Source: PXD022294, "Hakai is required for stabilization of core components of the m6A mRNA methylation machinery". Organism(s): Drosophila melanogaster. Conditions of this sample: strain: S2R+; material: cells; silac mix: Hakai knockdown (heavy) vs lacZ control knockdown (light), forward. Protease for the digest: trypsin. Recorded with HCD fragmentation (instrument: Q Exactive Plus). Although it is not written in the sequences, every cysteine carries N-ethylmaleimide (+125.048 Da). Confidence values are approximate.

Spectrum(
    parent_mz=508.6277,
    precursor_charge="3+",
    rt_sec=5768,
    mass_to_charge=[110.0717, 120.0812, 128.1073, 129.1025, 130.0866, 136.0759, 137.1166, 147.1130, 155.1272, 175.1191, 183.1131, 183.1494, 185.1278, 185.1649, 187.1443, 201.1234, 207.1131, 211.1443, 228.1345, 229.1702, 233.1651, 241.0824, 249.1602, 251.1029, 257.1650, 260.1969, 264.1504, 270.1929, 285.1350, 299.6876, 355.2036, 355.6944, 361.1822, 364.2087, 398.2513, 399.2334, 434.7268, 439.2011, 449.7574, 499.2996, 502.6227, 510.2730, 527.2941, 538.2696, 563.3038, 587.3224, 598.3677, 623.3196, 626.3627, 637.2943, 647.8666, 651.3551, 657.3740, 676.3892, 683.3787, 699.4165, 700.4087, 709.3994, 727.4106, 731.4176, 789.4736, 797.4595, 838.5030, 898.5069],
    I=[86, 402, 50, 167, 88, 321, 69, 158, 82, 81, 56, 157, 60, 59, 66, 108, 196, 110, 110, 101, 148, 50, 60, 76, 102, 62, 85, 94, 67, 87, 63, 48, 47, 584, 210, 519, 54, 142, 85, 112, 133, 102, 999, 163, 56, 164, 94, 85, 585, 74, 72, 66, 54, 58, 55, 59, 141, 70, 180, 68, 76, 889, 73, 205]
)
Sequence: RIQEVTPICVLK (0.99)
PTMs: only the fixed ones | Theoretical neutral mass: 1522.8541 Da | Intensity explained: 69% | Cleavages seen: 9 of 11 | Protein's organism: Drosophila melanogaster | Residues whose order the peaks leave open: R1-I2, C9-V10
Annotated peaks:
129.1025,y1-H2O
130.0866,y1-NH3
147.1130,y1
183.1131,VT-H2O internal
183.1494,PI-CO internal
201.1234,VT internal
211.1443,PI internal
260.1969,y2
264.1504,b4^2
270.1929,b2
355.2036,b6-H2O^2
355.6944,b6-NH3^2
364.2087,b6^2
398.2513,b3
399.2334,y6^2
439.2011,PIC internal
449.7574,y7^2
499.2996,a4
502.6227,prec-H2O^3
510.2730,b4-NH3
527.2941,b4
538.2696,PICV internal
587.3224,y4
598.3677,a5
626.3627,b5
651.3551,PICVL internal
683.3787,y5-NH3
699.4165,a6
700.4087,y5
709.3994,b6-H2O
727.4106,b6
797.4595,y6
898.5069,y7